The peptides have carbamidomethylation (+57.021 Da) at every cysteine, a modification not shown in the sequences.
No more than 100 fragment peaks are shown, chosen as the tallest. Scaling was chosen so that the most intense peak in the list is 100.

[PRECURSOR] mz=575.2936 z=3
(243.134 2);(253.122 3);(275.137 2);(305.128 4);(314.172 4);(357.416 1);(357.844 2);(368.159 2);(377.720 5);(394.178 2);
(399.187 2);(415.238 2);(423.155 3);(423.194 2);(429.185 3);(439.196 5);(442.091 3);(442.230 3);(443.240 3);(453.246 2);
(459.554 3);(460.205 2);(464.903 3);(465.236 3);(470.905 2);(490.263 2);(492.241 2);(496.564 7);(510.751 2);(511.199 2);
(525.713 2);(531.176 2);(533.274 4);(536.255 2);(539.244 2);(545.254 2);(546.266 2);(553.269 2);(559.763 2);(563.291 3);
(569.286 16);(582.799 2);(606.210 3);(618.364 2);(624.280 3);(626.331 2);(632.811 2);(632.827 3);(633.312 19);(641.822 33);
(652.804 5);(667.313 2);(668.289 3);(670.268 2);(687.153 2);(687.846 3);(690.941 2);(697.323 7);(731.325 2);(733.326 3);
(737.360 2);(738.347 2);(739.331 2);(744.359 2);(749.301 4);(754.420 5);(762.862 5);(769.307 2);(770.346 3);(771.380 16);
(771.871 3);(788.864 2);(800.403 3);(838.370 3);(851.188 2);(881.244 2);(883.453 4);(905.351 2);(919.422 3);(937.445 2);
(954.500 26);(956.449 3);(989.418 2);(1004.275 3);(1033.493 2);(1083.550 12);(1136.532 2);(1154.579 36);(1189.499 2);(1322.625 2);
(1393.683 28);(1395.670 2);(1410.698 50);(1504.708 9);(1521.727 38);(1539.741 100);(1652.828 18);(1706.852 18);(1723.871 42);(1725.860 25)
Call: ALEQQAEAEHKGDVAK
Assignment confidence: 99%
Mass error: +3.1 ppm; From protein: Superoxide dismutase (MSD2, A8JAX1); Residues: 66-81; Organism: Chlamydomonas reinhardtii; Measured neutral mass: 1722.859 Da; Order taken from the database: A8-E9, H10-K16
Explained peaks:
- int(LE), 243.134
- b3, 314.172
- b4, 442.230
- y13³⁺, 470.905
- y10-H2O²⁺, 533.274
- b10-H2O²⁺, 545.254
- b5-NH3, 553.269
- p-H2O³⁺, 569.286
- y12-H2O²⁺, 632.811
- y12-NH3²⁺, 633.312
- y12²⁺, 641.822
- y7, 754.420
- y9, 954.500
- y10, 1083.550
- y11, 1154.579
- y13-NH3, 1393.683
- y13, 1410.698
- y14-H2O, 1521.727
- y14, 1539.741
- y15, 1652.828
- p, 1723.871

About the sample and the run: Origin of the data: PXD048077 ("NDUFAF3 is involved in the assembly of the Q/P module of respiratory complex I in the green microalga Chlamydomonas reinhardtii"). Sample species: Chlamydomonas reinhardtii. Proteins were digested with trypsin. Data were collected on Q Exactive.